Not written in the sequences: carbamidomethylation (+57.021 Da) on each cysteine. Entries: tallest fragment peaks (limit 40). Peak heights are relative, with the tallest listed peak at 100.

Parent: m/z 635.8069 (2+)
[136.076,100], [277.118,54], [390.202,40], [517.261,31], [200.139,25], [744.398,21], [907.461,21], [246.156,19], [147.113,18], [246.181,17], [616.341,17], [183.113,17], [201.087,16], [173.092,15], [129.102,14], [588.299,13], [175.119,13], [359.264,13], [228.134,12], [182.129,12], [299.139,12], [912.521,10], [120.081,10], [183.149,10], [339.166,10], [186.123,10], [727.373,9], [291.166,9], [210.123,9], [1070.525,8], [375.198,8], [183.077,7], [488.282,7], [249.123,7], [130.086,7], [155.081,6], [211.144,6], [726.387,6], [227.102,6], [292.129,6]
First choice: EAYYQQLEAR
Confidence: 99%
Mods: none
Formula: C56H83N15O19
Explained intensity: 42%
Fragment ions: 136.076 Imm-Y, 744.398 y6+, 907.461 y7+, 246.156 y2+, 616.341 y5+, 201.087 b2+, 173.092 a2+, 175.119 y1+, 727.373 y6-NH3+, 1070.525 y8+, 375.198 y3+, 183.077 b2-H2O+, 488.282 y4+, 726.387 y6-H2O+, 292.129 internal YQ

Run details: The study's record names Spodoptera frugiperda and Trichoplusia ni. Experimental condition: strain: Sf21; material: cells; extract: tryptic peptides, high pH reversed-phase prefractionated; method: MaxQuant Andromeda peak list, HCD FTMS. The peptides come from proteins digested with trypsin. The peak lists were processed by MaxQuant, which moves fragments of known charge to their 1+ m/z.